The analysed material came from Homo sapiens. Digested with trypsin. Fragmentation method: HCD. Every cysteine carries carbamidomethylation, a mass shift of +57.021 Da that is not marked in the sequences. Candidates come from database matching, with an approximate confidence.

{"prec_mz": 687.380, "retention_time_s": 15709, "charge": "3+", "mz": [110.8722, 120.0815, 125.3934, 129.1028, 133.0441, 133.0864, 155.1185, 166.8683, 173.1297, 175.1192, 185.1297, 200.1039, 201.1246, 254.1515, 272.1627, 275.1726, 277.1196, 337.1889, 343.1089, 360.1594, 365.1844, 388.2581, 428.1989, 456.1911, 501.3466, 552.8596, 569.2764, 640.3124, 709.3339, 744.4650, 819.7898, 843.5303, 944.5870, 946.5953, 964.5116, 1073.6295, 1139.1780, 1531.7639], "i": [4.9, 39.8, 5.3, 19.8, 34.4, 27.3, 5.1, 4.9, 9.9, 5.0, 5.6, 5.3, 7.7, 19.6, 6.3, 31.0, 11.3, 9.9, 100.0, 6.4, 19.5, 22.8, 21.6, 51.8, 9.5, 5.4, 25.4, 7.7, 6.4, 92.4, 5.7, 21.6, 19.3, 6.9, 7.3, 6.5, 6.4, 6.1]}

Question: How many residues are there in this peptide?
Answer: Peptide length = 20 residues.

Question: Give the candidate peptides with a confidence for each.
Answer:
- [Gln->pyro-Glu]-QACILASIFETVGSVLLGAK	99%

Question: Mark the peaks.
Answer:
* 120.0815 = imm. F
* 129.1028 = y1-H2O
* 133.0441 = imm. C(cam)
* 185.1297 = internal-LA
* 201.1246 = y2-NH3
* 254.1515 = internal-LAS-H2O
* 272.1627 = internal-LAS
* 275.1726 = y3
* 277.1196 = internal-FE
* 343.1089 = b3
* 388.2581 = y4
* 428.1989 = a4
* 456.1911 = b4
* 501.3466 = y5
* 569.2764 = b5
* 640.3124 = b6
* 709.3339 = b7-H2O
* 744.4650 = y8
* 843.5303 = y9
* 944.5870 = y10
* 1073.6295 = y11